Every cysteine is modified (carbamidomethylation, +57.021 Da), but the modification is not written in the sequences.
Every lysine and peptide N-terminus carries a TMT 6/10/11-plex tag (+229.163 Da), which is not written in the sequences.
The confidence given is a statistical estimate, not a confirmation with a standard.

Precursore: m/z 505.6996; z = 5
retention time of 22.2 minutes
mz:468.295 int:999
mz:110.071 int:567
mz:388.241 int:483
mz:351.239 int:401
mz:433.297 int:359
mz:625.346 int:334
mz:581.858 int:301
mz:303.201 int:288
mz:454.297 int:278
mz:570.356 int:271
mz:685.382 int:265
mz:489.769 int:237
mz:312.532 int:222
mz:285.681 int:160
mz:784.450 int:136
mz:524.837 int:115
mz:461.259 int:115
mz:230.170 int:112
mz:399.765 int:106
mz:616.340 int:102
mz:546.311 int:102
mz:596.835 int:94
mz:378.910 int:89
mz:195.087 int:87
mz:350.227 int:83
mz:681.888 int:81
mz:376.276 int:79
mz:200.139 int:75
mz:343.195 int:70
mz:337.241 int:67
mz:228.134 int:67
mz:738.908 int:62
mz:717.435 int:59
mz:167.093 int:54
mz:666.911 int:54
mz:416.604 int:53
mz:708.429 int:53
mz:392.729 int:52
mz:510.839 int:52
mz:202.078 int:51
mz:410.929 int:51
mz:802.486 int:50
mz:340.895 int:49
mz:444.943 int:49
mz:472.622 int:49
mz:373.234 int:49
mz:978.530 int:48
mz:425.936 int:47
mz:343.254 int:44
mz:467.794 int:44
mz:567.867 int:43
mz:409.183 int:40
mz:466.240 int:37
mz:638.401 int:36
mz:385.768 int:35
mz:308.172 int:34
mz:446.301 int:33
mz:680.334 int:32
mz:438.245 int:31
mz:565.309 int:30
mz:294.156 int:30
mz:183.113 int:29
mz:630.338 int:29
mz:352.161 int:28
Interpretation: NKPHLNIGTIGHVDHGK
ID confidence: almost certain
Formula: C104[13C]12H189N30[15N]3O29 | Monoisotopic mass: 2523.4643 Da | Intensity explained: 82% | Backbone bonds with an ion: 15 of 16 | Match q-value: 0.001 | Precursor neutral mass: 2523.462 Da
Marked peaks: 110.07 (Imm-H), 167.09 (internal GH-CO), 195.09 (internal GH), 200.14 (internal LN-CO), 228.13 (internal LN), 230.17 (intact tag), 285.68 (y3²⁺), 294.16 (internal GHV), 308.17 (internal IGH), 312.53 (b4³⁺), 343.20 (y4²⁺), 350.23 (b5³⁺), 351.24 (b2²⁺), 352.16 (internal HVD), 376.28 (y1), 388.24 (b6³⁺), 392.73 (y5²⁺), 399.77 (b3²⁺), 409.18 (internal GHVD), 425.94 (b7³⁺), 433.30 (y2), 444.94 (b8³⁺), 461.26 (y6²⁺), 468.30 (b4²⁺), 489.77 (y7²⁺), 524.84 (b5²⁺), 546.31 (y8²⁺), 570.36 (y3), 581.86 (b6²⁺), 596.84 (y9²⁺), 616.34 (y10-H2O²⁺), 625.35 (y10²⁺), 638.40 (b7²⁺), 666.91 (b8²⁺), 681.89 (y11²⁺), 685.38 (y4), 708.43 (b9-H2O²⁺), 717.44 (b9²⁺), 738.91 (y12²⁺), 784.45 (y5), 802.49 (b11²⁺), 978.53 (y7)

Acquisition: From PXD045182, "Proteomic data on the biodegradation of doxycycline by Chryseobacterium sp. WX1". Sample organism: Chryseobacterium sp. P567. Recorded for this sample: strain: WX1; material: cells; time: 24 h; medium: doxycycline degradation medium. Proteolysis was carried out with trypsin. For these measurements the instrument was Orbitrap Exploris 480 and fragmentation was done by HCD.